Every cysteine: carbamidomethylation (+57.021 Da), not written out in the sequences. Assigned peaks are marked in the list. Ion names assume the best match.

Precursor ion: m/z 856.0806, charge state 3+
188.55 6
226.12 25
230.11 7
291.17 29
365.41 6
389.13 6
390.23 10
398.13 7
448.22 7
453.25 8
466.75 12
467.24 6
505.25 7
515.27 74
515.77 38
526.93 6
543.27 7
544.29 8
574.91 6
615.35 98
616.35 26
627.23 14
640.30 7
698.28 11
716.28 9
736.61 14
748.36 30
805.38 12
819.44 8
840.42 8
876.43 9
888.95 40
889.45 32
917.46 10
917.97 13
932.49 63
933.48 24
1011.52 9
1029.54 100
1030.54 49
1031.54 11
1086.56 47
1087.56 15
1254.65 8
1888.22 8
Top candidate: no peptide assigned

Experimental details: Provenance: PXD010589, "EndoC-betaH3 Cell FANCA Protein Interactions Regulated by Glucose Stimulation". Biological source: Homo sapiens. Sample details: strain: EndoC-betaH3; material: cell lysate immunoprecipitate; treatment: glucose 5 mM; extract: co-immunoprecipitation eluate, in-gel digest. Fragment tolerance: 0.5 m/z.